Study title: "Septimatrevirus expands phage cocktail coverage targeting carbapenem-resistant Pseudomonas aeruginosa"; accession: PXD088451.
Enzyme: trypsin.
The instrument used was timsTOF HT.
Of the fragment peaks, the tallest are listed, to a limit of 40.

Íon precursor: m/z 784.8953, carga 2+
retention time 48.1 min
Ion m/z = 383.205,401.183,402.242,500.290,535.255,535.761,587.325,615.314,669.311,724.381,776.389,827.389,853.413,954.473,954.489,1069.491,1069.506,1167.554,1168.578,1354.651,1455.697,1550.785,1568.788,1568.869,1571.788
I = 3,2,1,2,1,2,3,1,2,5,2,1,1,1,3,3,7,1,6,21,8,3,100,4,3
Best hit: ITWVDTEHNAVQR 0.99
Modifications: none; Elemental formula: C68H105N21O22; Theoretical neutral mass: 1567.7743 Da; Error: +1.1 ppm; Bonds covered: 9 of 12; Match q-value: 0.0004; Source protein: Baseplate (A0A6M4B767); Location: 56-68; Observed mass: 1567.776 Da; Specificity: one end was not made by the enzyme; Order taken from the database: N9-A10, V11-R13
Assigned peaks:
- y(3) +VQR, 402.24
- y(5) +NA, 587.33
- y(6) +H, 724.38
- y(7) +E, 853.41
- y(8) +T, 954.47
- y(9) +D, 1069.51
- y(9)^2, 535.26
- y(10) +V, 1168.58
- y(11) +W, 1354.65
- y(12) +T, 1455.70
- b(4), 500.29
- b(5) +D, 615.31
- b(10), 1167.55
- y(11)-17^2, 669.31
- b(3)-18, 383.21
- b(7)-18, 827.39
- parent-17^2, 776.39
- parent, 1568.79
- WVD internal, 401.18